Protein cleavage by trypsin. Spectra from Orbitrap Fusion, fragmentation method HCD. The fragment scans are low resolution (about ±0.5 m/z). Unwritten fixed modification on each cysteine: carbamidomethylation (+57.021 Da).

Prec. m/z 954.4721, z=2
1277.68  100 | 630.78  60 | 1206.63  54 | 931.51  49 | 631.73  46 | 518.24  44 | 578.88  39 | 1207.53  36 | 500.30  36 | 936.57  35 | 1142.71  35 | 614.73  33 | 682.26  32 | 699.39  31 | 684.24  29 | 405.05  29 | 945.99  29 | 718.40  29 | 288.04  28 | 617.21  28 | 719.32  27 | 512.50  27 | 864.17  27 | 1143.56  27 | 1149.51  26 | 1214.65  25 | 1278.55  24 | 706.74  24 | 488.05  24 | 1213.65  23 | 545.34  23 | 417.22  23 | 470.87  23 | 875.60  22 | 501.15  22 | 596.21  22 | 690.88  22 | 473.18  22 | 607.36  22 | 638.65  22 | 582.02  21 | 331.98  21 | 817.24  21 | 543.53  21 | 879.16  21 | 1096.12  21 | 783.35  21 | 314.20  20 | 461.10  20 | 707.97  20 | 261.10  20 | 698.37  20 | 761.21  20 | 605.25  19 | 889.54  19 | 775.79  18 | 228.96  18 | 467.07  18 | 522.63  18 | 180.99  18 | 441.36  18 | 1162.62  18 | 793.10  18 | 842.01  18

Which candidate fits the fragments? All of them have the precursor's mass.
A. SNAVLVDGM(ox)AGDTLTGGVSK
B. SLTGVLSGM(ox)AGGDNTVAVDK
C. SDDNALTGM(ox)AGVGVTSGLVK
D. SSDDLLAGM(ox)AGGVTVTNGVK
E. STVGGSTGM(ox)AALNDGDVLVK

Choice D, SSDDLLAGM(ox)AGGVTVTNGVK. b and y ions matched to peaks: 2 for A, 3 for B, 1 for C, 11 for D and 6 for E.

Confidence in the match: very high
Peak assignments:
ion	m/z
y4	417.22
y6	617.21
y7	718.40
y10	931.51
y12	1149.51
y13	1206.63
y14	1277.68
b4	405.05
b7-H2O	684.24
y5-H2O or b5-H2O	500.30
y5 or b5	518.24
y13+i	1207.53
y14+i	1278.55